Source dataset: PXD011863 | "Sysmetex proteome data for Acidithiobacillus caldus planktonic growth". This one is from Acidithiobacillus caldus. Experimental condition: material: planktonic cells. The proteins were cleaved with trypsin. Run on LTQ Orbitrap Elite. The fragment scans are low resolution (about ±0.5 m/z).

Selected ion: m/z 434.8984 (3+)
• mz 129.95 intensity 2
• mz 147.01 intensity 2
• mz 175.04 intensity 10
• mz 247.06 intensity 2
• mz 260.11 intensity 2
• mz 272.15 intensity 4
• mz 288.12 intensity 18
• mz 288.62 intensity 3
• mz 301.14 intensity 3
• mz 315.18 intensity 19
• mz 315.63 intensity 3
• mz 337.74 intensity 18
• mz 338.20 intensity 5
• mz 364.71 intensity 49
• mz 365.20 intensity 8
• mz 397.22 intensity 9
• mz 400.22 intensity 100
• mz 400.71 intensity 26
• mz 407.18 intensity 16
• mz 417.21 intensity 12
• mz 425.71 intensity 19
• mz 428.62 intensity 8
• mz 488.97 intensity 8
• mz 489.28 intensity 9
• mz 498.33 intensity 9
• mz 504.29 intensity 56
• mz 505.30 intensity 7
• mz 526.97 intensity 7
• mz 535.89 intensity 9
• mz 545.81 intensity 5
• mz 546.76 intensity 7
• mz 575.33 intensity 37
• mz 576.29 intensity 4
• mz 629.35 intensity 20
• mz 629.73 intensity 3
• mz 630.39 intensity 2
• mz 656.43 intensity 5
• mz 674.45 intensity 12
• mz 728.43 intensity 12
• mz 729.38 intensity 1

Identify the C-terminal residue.
That is lysine (K).

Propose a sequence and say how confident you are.
MRPIMVAGNWK
Posterior probability: 99%

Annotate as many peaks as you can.
504.29 (y4); 575.33 (y5 +A); 674.45 (y6 +V); 337.74 (y6^2); 498.33 (b4); 629.35 (b5 +M); 728.43 (b6 +V); 364.71 (b6^2); 400.22 (b7^2 +A); 288.12 (b2 or y5^2); 315.18 (b5^2 or y2-H2O); 505.30 (y4 M+1); 576.29 (y5 M+1); 729.38 (b6 M+1)

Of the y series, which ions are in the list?
y4, y5 and y6.